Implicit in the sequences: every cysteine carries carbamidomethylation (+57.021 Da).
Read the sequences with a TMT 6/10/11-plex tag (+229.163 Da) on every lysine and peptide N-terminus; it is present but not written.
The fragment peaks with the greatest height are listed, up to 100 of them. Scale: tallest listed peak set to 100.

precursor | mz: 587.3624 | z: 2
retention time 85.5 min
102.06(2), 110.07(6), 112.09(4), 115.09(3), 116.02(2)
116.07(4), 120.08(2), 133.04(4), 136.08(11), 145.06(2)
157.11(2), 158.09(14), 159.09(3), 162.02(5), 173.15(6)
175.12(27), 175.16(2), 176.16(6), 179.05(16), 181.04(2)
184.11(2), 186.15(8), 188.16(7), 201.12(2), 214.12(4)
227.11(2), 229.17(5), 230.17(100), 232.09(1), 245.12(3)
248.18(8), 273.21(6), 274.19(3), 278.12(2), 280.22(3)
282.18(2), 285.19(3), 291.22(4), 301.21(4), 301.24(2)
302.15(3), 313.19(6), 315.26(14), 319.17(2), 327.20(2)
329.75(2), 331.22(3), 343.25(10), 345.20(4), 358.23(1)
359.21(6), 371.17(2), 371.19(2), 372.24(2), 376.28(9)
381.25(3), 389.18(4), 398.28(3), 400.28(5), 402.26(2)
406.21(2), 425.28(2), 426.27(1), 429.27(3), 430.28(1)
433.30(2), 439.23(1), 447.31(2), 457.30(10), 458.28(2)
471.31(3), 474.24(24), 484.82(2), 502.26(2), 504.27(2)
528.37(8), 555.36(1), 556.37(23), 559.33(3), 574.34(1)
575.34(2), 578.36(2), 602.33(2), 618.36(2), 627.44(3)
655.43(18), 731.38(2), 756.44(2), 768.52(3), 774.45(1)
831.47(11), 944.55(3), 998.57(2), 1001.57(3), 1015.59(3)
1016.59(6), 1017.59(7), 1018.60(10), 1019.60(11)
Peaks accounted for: 175.12 [y1], 319.17 [y3], 406.21 [y4], 618.36 [y6], 359.21 [y7^2+], 774.45 [y8], 831.47 [y9], 343.25 [b1], 400.28 [b2], 457.30 [b3], 556.37 [b4], 655.43 [b5], 768.52 [b6], 157.11 [y1-18], 158.09 [y1-17], 245.12 [y2-17], 302.15 [y3-17], 389.18 [y4-17], 502.26 [y5-17], 315.26 [a1], 528.37 [a4], 627.44 [a5], 578.36 [parent-18^2+], 214.12 [internal GGV], 232.09 [internal SGS], 313.19 [internal GGVV], 112.09 [immonium R-17], 230.17 [whole tag]
Top candidate: IGGVVISGSR (almost certain, 99%)
Modifications: only the fixed ones
Chemical formula: C48[13C]4H93N14[15N]O15
Theoretical neutral mass: 1172.7080 Da
Precursor error: +1.9 ppm
Bond coverage: 8 of 9
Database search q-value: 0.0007
Protein's organism: Emiliania huxleyi
Precursor neutral mass: 1172.710 Da

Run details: Sample species: Emiliania huxleyi. Proteolytic enzyme: trypsin. Fragment spectra were generated by HCD and measured on Q Exactive HF.